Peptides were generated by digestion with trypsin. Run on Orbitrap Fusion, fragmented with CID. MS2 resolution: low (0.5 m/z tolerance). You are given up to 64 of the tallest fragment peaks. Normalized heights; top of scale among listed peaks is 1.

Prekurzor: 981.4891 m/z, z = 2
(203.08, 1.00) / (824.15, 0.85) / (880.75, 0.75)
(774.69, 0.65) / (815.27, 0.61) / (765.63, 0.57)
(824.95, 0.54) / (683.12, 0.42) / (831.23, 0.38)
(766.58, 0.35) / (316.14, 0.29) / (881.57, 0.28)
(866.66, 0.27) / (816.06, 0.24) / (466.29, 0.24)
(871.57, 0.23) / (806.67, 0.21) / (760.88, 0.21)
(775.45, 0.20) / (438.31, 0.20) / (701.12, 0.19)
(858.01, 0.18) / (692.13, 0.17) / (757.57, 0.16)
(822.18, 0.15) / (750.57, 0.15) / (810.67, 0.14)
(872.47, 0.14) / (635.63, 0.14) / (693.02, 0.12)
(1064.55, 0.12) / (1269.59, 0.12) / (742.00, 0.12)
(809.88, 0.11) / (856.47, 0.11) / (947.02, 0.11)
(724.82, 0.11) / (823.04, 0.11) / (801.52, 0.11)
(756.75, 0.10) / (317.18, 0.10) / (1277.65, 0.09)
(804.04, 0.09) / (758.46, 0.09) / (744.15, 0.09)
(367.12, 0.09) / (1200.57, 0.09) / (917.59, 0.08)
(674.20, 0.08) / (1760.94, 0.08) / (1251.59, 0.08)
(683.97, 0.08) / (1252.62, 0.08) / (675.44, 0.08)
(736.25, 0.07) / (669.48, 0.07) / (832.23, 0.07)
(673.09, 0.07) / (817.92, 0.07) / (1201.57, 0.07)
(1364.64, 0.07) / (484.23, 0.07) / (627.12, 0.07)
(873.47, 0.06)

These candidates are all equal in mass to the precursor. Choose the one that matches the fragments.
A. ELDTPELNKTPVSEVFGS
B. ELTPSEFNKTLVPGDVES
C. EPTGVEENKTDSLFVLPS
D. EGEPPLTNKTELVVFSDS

C, i.e. EPTGVEENKTDSLFVLPS. Matching b and y ions: 3 for A, 5 for B, 12 for C and 7 for D.

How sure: very strong
Peak annotations: 203.08 = y2+ | 316.14 = y3+ | 367.12 = b4-H2O+ | 466.29 = b5-H2O+ | 484.23 = b5+ | 701.12 = b13++ | 774.69 = b14++ | 817.92 = y15++ | 824.15 = b15++ | 856.47 = b8+ | 880.75 = b16++ | 1200.57 = b11+ | 1201.57 = b11+ iso1 | 1269.59 = b12-H2O+